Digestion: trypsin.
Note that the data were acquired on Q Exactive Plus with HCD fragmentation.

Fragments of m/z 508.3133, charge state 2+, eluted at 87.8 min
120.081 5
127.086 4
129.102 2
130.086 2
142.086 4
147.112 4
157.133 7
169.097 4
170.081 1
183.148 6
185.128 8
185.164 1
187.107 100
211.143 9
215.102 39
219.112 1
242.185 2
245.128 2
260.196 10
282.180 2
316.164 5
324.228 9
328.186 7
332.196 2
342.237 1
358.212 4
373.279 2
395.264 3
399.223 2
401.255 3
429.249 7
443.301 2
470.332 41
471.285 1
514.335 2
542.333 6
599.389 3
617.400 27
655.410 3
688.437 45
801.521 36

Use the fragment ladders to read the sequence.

From precursor m/z 508.3133 and charge 2+, the neutral mass comes to 1014.612 Da.

y ions: C-terminus first, starting mass water plus a proton (19.018):
y1 147.112: +128.094 = K
y2 260.196: +113.084 = L/I
y3 373.279: +113.083 = L/I
y4 470.332: +97.053 = P
y5 617.400: +147.068 = F
y6 688.437: +71.037 = A
y7 801.521: +113.084 = L/I
MH+ - last y ion: 214.10 = tentatively D + V, order unknown

b ions in order from the N-terminus, measured from a proton (1.007):
b2 215.102: +214.095 = tentatively D + V, order unknown
b3 328.186: +113.084 = L/I
b4 399.223: +71.037 = A

Partial sequence: <gap 214.095>LAFPLLK. Leu and Ile weigh the same, so both are written L.

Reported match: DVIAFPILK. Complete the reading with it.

214.095 Da is DV, whose residues add up to 214.095.
Its calculated mass is 1014.611 Da, and the precursor gives 1014.612.

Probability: 99%
Annotation:
  120.081 Imm-F
  129.102 y1-H2O
  130.086 y1-NH3
  147.112 y1
  157.133 internal IA-CO
  183.148 internal PI-CO
  185.128 internal IA
  187.107 a2
  211.143 internal PI
  215.102 b2
  219.112 internal AF
  242.185 y2-H2O
  245.128 internal FP
  260.196 y2
  316.164 internal AFP
  324.228 internal PIL
  328.186 b3
  332.196 internal IAF
  358.212 internal FPI
  373.279 y3
  399.223 b4
  429.249 internal IAFP
  470.332 y4
  617.400 y5
  688.437 y6
  801.521 y7